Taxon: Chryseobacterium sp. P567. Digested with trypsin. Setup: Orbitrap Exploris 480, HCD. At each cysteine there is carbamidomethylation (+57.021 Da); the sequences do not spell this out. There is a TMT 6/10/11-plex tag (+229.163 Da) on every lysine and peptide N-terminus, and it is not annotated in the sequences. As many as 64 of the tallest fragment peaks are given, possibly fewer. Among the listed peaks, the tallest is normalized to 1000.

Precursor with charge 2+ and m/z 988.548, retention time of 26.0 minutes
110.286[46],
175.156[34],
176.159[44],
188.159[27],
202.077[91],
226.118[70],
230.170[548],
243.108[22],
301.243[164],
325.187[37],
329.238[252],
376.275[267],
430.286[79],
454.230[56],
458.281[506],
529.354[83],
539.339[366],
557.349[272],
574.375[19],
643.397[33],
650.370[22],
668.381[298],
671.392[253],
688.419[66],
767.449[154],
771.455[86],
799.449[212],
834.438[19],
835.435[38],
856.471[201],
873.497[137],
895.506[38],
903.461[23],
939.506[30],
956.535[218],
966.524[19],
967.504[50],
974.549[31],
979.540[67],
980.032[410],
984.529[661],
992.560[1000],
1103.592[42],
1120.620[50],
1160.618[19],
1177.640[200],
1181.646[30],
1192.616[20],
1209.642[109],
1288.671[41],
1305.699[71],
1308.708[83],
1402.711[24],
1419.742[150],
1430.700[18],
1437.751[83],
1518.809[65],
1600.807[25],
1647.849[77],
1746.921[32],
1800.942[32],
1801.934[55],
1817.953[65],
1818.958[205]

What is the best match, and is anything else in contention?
{"VEVNQGQPQVEYK": "very high, 99%"}

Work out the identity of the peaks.
internal QP = 226.118 | intact tag = 230.170 | internal NQ = 243.108 | a1 = 301.243 | internal PQV = 325.187 | b1 = 329.238 | y1 = 376.275 | a2 = 430.286 | internal PQVE = 454.230 | b2 = 458.281 | a3 = 529.354 | y2 = 539.339 | b3 = 557.349 | a4 = 643.397 | y3-H2O = 650.370 | y3 = 668.381 | b4 = 671.392 | y4 = 767.449 | a5 = 771.455 | b5 = 799.449 | b6 = 856.471 | y5 = 895.506 | a7 = 956.535 | b7-H2O = 966.524 | b7-NH3 = 967.504 | y6-H2O = 974.549 | p-H2O++ = 979.540 | p-NH3++ = 980.032 | b7 = 984.529 | y6 = 992.560 | y7-NH3 = 1103.592 | y7 = 1120.620 | y8-NH3 = 1160.618 | y8 = 1177.640 | a9 = 1181.646 | b9-NH3 = 1192.616 | b9 = 1209.642 | y9-NH3 = 1288.671 | y9 = 1305.699 | b10 = 1308.708 | y10-NH3 = 1402.711 | y10 = 1419.742 | b11 = 1437.751 | y11 = 1518.809 | b12 = 1600.807 | y12 = 1647.849